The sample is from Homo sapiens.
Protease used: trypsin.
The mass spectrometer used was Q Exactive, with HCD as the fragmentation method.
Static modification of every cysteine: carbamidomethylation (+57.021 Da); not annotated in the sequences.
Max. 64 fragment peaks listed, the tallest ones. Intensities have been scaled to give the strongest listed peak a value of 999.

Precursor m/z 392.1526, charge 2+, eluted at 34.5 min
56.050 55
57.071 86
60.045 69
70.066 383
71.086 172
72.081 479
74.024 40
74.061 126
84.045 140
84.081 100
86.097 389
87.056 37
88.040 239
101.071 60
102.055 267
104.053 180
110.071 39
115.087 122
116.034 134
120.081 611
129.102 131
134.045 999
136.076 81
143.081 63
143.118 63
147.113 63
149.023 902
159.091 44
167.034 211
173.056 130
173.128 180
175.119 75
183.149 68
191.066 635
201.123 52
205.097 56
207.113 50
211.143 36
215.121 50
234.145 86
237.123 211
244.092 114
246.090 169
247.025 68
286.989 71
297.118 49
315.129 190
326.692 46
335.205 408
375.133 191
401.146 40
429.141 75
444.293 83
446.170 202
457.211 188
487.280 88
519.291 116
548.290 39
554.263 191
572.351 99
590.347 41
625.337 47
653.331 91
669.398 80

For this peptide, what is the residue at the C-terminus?
D, that is, aspartate.

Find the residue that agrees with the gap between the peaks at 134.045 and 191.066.
Measured gap 57.021 versus residue mass 57.021: a match to glycine (G).

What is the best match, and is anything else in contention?
MNEAFGD
P(correct): 95%
Not ruled out: none

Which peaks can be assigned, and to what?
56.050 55 unassigned
57.071 86 unassigned
60.045 69 unassigned
70.066 383 unassigned
71.086 172 unassigned
72.081 479 unassigned
74.024 40 unassigned
74.061 126 unassigned
84.045 140 Imm-E-H2O
84.081 100 unassigned
86.097 389 unassigned
87.056 37 Imm-N
88.040 239 Imm-D
101.071 60 unassigned
102.055 267 Imm-E
104.053 180 Imm-M
110.071 39 unassigned
115.087 122 unassigned
116.034 134 y1-H2O
120.081 611 Imm-F
129.102 131 unassigned
134.045 999 y1
136.076 81 unassigned
143.081 63 unassigned
143.118 63 unassigned
147.113 63 unassigned
149.023 902 unassigned
159.091 44 unassigned
167.034 211 unassigned
173.056 130 y2-H2O
173.128 180 unassigned
175.119 75 unassigned
183.149 68 unassigned
191.066 635 y2
201.123 52 unassigned
205.097 56 unassigned
207.113 50 unassigned
211.143 36 unassigned
215.121 50 unassigned
234.145 86 unassigned
237.123 211 unassigned
244.092 114 unassigned
246.090 169 b2
247.025 68 unassigned
286.989 71 unassigned
297.118 49 int. NEA-H2O
315.129 190 int. NEA
326.692 46 unassigned
335.205 408 unassigned
375.133 191 b3
401.146 40 unassigned
429.141 75 b4-NH3
444.293 83 unassigned
446.170 202 b4
457.211 188 unassigned
487.280 88 unassigned
519.291 116 unassigned
548.290 39 unassigned
554.263 191 unassigned
572.351 99 unassigned
590.347 41 unassigned
625.337 47 unassigned
653.331 91 unassigned
669.398 80 unassigned

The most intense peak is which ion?
m/z 134.045 corresponds to y1, i.e. the last residue (D), charge 1+.